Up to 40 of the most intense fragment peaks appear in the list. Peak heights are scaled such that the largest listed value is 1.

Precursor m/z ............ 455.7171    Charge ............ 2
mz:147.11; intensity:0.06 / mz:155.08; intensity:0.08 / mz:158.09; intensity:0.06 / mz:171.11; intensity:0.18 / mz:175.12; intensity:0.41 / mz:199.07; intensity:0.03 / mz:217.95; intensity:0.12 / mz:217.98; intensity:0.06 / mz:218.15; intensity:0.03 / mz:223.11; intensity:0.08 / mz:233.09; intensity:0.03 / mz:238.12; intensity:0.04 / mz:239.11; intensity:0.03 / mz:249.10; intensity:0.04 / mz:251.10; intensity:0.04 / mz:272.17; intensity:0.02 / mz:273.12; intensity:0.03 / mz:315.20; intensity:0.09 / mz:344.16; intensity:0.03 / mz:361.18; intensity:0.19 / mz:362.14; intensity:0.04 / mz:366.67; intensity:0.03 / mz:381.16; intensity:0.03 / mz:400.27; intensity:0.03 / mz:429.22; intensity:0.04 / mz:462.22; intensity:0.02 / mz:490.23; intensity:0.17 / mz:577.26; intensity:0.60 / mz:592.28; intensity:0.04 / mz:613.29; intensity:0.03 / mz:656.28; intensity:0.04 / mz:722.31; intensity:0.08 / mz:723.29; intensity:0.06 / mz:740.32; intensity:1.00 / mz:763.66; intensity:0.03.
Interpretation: AVYSEADR (almost certain)
Modifications: none
Formula: C38H59N11O15
Monoisotopic mass: 909.4192 Da
Precursor error: +0.5 ppm
Intensity explained: 76%
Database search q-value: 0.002
Protein match: Methylcrotonoyl-CoA carboxylase subunit alpha, mitochondrial (MCCC1, Q96RQ3)
Species: Homo sapiens
Termini: one end was not made by the enzyme
Order not fixed by the main ion series: A1-V2, A6-D7
Peak labels: [(740.32, "y6+"), (577.26, "y5+"), (175.12, "y1+"), (361.18, "y3+"), (171.11, "b2+"), (490.23, "y4+"), (223.11, "internal YS-CO"), (722.31, "y6-H2O+"), (723.29, "y6-NH3+"), (158.09, "y1-NH3+"), (251.10, "internal YS"), (273.12, "y2-NH3+"), (344.16, "y3-NH3+"), (233.09, "internal YS-H2O")]

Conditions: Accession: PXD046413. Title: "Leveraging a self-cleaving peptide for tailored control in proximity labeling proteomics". The sample originates from Homo sapiens. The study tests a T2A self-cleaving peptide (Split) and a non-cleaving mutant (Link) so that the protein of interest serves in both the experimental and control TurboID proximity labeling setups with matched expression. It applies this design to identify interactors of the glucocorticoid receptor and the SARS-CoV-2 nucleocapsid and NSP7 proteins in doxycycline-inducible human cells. Conditions of this sample: material: cells; extract: streptavidin pull-down of biotinylated proteins. Proteolysis: trypsin. Instrument of acquisition: Q Exactive HF. Where isotope peaks gave a fragment's charge, it was converted to its singly charged m/z.